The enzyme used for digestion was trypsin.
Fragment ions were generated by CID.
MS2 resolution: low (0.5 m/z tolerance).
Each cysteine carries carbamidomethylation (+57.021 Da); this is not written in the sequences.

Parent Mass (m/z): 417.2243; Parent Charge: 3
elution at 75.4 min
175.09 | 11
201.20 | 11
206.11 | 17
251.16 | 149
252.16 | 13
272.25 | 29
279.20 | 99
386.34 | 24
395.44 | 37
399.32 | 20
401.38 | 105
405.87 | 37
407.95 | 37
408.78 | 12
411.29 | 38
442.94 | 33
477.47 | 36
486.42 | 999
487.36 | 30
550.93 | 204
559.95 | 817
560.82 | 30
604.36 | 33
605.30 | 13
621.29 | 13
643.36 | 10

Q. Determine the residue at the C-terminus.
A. Arginine [R].

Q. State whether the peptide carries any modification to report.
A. No.

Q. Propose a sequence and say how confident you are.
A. MFSLKEEIPR
Confidence: confident, 98%

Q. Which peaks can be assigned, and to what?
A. 251.16 = a2+ | 272.25 = y2+ | 279.20 = b2+ | 386.34 = y6++ | 411.29 = precursor-H2O+++ | 442.94 = y7++ | 477.47 = y8-H2O++ | 486.42 = y8++ | 550.93 = y9-H2O++ | 559.95 = y9++ | 643.36 = y5+

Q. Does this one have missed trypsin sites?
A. No cut occurred after K5, so the count is 1.